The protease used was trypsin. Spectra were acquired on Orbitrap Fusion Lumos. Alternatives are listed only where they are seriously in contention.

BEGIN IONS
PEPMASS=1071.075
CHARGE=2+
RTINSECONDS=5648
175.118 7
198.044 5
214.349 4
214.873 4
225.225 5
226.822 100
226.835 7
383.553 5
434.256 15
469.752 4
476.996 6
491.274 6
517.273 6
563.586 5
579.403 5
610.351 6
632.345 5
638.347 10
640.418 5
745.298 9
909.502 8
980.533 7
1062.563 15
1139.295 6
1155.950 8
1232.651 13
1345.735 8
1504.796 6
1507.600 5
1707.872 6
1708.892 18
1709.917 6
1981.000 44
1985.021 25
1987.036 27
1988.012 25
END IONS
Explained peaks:
- 175.12: y1
- 517.27: y5
- 1232.65: y12
- 1345.74: y13
- 1707.87: y17
- 434.26: b1
- 491.27: b2
- 638.35: b3
- 909.50: b6
- 980.53: b7
- 610.35: a3
- 1062.56: precursor-17^2
Candidates: {"[TMTpro]-EGFSALASTIETLAAAER": 0.90}
Modifications: a TMTpro tag on the N-terminus
Formula: C87[13C]7H154N22[15N]2O32
Theoretical neutral mass: 2140.1337 Da
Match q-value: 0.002
Order not fixed by the main ion series: S4-A5, S8-L13, A14-E17